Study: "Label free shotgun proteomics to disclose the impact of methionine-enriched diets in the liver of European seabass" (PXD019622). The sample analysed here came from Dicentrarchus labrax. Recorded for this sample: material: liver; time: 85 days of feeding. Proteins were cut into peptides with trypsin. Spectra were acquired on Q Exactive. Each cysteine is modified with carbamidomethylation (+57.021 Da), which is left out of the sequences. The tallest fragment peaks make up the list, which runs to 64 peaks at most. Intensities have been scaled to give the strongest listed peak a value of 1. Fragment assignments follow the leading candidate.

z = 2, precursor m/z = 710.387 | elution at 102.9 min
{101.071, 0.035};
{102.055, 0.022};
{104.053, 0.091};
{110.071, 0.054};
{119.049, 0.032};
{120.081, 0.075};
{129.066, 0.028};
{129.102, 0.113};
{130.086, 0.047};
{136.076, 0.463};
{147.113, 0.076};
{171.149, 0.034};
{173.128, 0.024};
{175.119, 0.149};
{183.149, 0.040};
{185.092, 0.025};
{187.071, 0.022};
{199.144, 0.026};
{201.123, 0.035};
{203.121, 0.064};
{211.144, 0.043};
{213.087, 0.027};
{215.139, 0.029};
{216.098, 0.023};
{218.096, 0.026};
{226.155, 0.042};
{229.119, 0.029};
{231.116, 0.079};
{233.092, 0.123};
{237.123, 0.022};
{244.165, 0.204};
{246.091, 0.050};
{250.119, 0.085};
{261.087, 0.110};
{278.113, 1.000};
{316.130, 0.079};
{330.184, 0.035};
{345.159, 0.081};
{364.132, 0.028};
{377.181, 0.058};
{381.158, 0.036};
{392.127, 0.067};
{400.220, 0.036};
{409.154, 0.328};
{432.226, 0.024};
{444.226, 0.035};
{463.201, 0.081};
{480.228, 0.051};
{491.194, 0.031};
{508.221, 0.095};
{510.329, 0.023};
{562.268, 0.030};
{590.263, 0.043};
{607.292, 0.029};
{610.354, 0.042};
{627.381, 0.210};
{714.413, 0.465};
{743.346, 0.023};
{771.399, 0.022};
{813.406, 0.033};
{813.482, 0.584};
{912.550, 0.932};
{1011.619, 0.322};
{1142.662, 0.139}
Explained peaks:
y1+: 175.119
y5+: 627.381
y6+: 714.413
y7+: 813.482
y8+: 912.550
y9+: 1011.619
y10+: 1142.662
b2+: 278.113
b3+: 409.154
b4+: 508.221
b5+: 607.292
y3-NH3+: 400.220
y5-NH3+: 610.354
b2-NH3+: 261.087
b3-NH3+: 392.127
b4-NH3+: 491.194
b5-NH3+: 590.263
a2+: 250.119
a3+: 381.158
a4+: 480.228
int. VV-CO: 171.149
int. PI-CO: 183.149
int. SP: 185.092
int. VV: 199.144
int. MV-CO: 203.121
int. PI: 211.144
int. NM-CO: 218.096
int. MV: 231.116
int. NM: 246.091
int. MVV: 330.184
int. NMV: 345.159
int. NMVV: 444.226
Imm-E: 102.055
Imm-M: 104.053
Imm-Y: 136.076
Ranked matches:
- YNMVVVSPILER [99%]
Molecular formula: C64H106N16O18S; Calculated mass: 1418.7592 Da; Bond coverage: 7 of 11; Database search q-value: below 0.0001; Observed mass: 1418.759 Da